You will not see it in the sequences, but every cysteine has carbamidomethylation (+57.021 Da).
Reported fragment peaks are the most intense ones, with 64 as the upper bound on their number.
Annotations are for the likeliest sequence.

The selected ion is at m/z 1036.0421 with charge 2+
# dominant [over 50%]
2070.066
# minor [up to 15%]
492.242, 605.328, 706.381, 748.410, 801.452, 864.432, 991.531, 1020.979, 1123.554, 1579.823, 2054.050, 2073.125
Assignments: 492.242 = b5 | 605.328 = b6 | 706.381 = b7 | 801.452 = b8-H2O | 864.432 = y8 | 1123.554 = y10 | 1579.823 = y14
Proposed peptide: SGAYLLTLEMKDGTTQ[+0.9840]TIK
ID confidence: medium, 65%
Precursor neutral mass: 2070.070 Da

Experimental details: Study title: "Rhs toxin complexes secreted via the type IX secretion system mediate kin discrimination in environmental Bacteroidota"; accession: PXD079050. Source species: Chryseobacterium nematophagum. Recorded for this sample: material: culture supernatant (secreted proteins); genotype: wild type; time: overnight culture; extract: TCA precipitation. Digestion: trypsin. The experiment used timsTOF HT as its mass spectrometer.